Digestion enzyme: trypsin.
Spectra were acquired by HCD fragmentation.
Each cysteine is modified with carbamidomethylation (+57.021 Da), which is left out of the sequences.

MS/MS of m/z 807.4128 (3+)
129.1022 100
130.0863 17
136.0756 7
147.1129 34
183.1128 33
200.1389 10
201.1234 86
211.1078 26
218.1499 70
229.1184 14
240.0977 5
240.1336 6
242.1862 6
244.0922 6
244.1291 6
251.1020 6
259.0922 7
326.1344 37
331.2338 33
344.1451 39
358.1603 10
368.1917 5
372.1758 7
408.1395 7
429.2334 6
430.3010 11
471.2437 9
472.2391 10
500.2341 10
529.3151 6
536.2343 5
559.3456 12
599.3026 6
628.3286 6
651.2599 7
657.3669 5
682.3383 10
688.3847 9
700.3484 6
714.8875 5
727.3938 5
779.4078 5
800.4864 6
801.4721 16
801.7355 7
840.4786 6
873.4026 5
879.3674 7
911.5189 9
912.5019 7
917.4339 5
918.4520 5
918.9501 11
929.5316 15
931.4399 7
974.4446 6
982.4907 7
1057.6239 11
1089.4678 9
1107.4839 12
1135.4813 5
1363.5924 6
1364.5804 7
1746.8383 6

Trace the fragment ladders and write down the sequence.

Converting the precursor at m/z 807.4128 (3+) to neutral mass gives 2419.217 Da.

In the y series, reading runs from the C-terminus and begins at water plus a proton (19.018):
y1 147.1129: +128.0951 = K
y2 218.1499: +71.0370 = A
y3 331.2338: +113.0839 = L/I
y4 430.3010: +99.0672 = V
y5 559.3456: +129.0446 = perhaps E
y6 688.3847: +129.0391 = E
y7 801.4721: +113.0874 = L/I
y8 929.5316: +128.0595 = Q
y9 1057.6239: +128.0923 = K
Last y -> MH+ (whole peptide): 1362.60 = a gap (residues unknown)

Series: b; read from: N-terminus; start: a proton (1.007):
b2 229.1184: +228.1111 = a gap that may be D + L/I, or E + V, or M + P (this step gives no order)
b3 344.1451: +115.0267 = D
b ion 700.3484: +356.2033 = a gap (residues unknown)
b ion 1107.4839: +407.1355 = a gap (residues unknown)
b ion 1363.5924: +256.1085 = perhaps Q + Q

Partial sequence: [228.1111]D[356.2033][407.1355][256.1085]KQLE[129.0446]VLAK. Leu and Ile weigh the same, so both are written L.

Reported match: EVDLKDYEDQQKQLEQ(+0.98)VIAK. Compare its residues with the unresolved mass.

Gap 228.1111 -> EV (228.111)
Gap 356.2033 -> LKD (356.206)
Gap 407.1355 -> YED (407.133)
Gap 256.1085 -> QQ (256.117)
Gap 129.0446 -> Q(+0.98) (129.043)
Calculated mass 2419.212 Da; observed 2419.217 Da.

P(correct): 99%
Labelled peaks: y1-H2O (129.10) | y1-NH3 (130.09) | imm(Y) (136.08) | y1 (147.11) | y2-H2O (200.14) | a2 (201.12) | b2-H2O (211.11) | y2 (218.15) | b2 (229.12) | LK internal (242.19) | DQ internal (244.09) | KD internal (244.13) | EQ(+0.98) internal (259.09) | b3-H2O (326.13) | y3 (331.23) | b3 (344.15) | EQ(+0.98)V internal (358.16) | LEQ(+0.98) internal (372.18) | DYE internal (408.14) | y4 (430.30) | LEQ(+0.98)V internal (471.24) | DLKD internal (472.24) | QLEQ(+0.98) internal (500.23) | y9++ (529.32) | KDYE internal (536.23) | y5 (559.35) | y11++ (657.37) | b6-H2O (682.34) | y6 (688.38) | b6 (700.35) | y12++ (714.89) | y13++ (779.41) | y7 (801.47) | p-NH3+++ (801.74) | y8-H2O (911.52) | y8-NH3 (912.50) | y15++ (918.45) | y15++ M+1 (918.95) | y8 (929.53) | b15++ (931.44) | b8-H2O (974.44) | y16++ (982.49) | y9 (1057.62) | b9-H2O (1089.47) | b9 (1107.48) | b11 (1363.59)